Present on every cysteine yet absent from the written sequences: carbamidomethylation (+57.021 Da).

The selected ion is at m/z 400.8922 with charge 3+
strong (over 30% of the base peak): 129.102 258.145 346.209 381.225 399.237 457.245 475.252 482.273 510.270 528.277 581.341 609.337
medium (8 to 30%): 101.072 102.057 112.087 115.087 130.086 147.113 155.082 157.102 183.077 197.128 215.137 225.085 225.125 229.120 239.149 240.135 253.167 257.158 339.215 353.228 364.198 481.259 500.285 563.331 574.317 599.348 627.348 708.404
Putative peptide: ELREVVEAQK (secure, 99%)
Modified residues: none
Chemical formula: C51H89N15O18
Calculated monoisotopic mass: 1199.6510 Da
Share of listed intensity explained: 65%
Cleavages seen: 6 of 9
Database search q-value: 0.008
Observed mass: 1199.655 Da
Order taken from the database: E1-R3, A8-Q9
Annotation:
147.113  y1
346.209  y3
475.252  y4
574.317  y5
399.237  b3
528.277  b4
627.348  b5
129.102  y1-H2O
130.086  y1-NH3
258.145  y2-NH3
457.245  y4-H2O
225.125  b2-H2O
381.225  b3-H2O
510.270  b4-H2O
609.337  b5-H2O
708.404  b6-H2O
215.137  a2
500.285  a4
599.348  a5
229.120  int(EV)
101.072  immonium Q
112.087  immonium R-NH3

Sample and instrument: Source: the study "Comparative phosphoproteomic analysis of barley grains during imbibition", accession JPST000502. Embryos from imbibed half-grains were extracted in 8 M urea, digested with Lys-C and trypsin, and SDB-XC desalted. Phosphopeptides were enriched by HAMMOC titania tips and analysed by LC-MS/MS on a TripleTOF 5600. Recorded for this sample: organism: Hordeum vulgare; strain: Golden Promise; material: embryo; extract: phosphopeptide enrichment (HAMMOC, titania). Proteins were digested with trypsin. The data come from TripleTOF 5600.